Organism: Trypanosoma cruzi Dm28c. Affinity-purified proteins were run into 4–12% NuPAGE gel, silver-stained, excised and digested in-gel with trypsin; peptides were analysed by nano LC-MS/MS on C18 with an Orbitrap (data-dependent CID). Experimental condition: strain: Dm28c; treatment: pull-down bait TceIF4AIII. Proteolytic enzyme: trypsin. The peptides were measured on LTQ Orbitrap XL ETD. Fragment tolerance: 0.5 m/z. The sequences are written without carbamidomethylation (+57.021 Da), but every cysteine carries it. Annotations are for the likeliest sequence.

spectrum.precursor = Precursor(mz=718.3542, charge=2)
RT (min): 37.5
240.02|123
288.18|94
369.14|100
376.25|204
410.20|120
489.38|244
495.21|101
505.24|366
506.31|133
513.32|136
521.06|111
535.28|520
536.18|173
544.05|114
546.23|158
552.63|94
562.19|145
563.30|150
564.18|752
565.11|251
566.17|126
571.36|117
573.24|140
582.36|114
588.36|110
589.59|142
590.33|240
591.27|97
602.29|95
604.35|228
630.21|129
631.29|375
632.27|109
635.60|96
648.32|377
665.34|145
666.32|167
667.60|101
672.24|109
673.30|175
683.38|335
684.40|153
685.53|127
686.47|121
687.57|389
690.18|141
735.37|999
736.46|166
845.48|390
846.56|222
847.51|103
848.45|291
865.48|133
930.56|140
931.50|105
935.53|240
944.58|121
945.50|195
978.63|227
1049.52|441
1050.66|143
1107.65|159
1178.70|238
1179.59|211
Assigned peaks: 535.28 y5, 648.32 y6, 735.37 y7, 848.45 y8, 935.53 y9, 1049.52 y10, 288.18 b3, 588.36 b6, 631.29 y6-NH3, 369.14 b4-H2O, 683.38 b7-H2O, 536.18 y5 13C, 632.27 y6-NH3 13C, 684.40 b7-H2O 13C, 736.46 y7 13C, 1050.66 y10 13C
Putative peptide: TGEVNSLSISTDGR - 0.99
Share of listed intensity explained: 35%
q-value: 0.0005
From protein: Cilia- and flagella-associated protein 52 (TCDM_07459, V5BIZ5)
Protein positions: 551-564
Measured neutral mass: 1434.694 Da
Stretches of unproven order: T1-E3, S10-R14